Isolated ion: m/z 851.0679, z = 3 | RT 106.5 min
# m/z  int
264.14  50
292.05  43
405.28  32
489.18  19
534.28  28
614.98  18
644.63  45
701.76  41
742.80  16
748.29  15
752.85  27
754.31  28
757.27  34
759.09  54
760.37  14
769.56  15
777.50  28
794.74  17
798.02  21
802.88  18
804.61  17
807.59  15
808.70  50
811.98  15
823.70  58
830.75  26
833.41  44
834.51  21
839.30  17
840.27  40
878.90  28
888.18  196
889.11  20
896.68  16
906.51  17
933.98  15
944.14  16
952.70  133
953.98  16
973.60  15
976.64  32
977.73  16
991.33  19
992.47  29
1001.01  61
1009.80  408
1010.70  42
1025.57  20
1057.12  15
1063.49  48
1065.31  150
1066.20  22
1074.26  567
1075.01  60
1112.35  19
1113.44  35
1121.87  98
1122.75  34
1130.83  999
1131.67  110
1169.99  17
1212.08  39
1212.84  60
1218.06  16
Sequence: [+57.0215]-AYLENEEEDNPTIGDMIGDKLK (80%)
Annotated peaks: 1130.83 (y20^2); 1074.26 (y19^2); 1009.80 (y18^2); 888.18 (y16^2); 1065.31 (y19-H2O^2 or y19-NH3^2); 952.70 (y17^2); 1121.87 (y20-H2O^2 or y20-NH3^2); 823.70 (y15^2); 759.09 (y14^2); 264.14 (a2); 644.63 (y12^2); 292.05 (b2); 1212.08 (y21^2); 976.64 (y9); 405.28 (b3); 777.50 (b6); 534.28 (b4); 977.73 (y9 isotope)

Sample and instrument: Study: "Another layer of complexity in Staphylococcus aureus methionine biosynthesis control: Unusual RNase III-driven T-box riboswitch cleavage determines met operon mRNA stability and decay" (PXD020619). Species: Staphylococcus aureus subsp. aureus str. Newman. Protease for the digest: trypsin. Ion dissociation was performed by CID. Fragment masses are of low resolution, good to about 0.5 m/z.